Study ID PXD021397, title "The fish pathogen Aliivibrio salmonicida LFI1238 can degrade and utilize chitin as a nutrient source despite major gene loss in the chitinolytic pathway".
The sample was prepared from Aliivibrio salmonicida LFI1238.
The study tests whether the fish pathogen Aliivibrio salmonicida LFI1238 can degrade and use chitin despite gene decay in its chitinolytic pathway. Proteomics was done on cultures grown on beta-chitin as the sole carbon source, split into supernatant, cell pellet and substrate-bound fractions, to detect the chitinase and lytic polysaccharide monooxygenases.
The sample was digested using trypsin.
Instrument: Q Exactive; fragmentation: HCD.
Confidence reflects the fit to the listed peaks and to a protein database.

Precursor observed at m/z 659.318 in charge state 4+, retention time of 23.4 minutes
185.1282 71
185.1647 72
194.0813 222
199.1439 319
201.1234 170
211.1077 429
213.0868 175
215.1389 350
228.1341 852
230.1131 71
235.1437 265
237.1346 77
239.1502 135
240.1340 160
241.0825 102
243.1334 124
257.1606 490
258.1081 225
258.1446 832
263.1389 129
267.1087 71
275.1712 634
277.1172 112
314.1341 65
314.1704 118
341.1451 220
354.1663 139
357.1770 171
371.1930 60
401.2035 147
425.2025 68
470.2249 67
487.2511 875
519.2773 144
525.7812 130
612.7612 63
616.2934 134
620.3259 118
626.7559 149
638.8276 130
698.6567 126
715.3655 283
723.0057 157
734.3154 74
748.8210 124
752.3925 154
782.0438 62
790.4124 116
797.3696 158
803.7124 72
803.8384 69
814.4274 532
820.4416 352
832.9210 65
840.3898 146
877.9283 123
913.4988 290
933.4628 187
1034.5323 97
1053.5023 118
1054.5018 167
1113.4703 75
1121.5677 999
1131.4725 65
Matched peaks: y2 275.1712, y4 487.2511, y5 616.2934, y6 715.3655, y7 814.4274, y8 913.4988, y9++ 525.7812, y11++ 638.8276, y17+++ 698.6567, b2 228.1341, b3 357.1770, y2-H2O 257.1606, y2-NH3 258.1446, y4-NH3 470.2249, b2-NH3 211.1077, internal LA 185.1282, internal VV 199.1439, internal PD 213.0868, internal EL-CO 215.1389, internal QE-CO 230.1131, internal HV 237.1346, internal EL 243.1334, internal QE 258.1081, internal EH 267.1087, internal FE 277.1172, internal ELA 314.1704, internal PDQ 341.1451, internal QEL 371.1930
Leading candidate: VQELAFEHM[Oxidation]QEPEHVVVEPDQK
Probability correct: 99%
Monoisotopic mass: 2633.2432 Da
Explained intensity: 59%
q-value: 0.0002
Protein match: ATP-dependent RNA helicase RhlB (rhlB, B6EPA4)
Observed mass: 2633.243 Da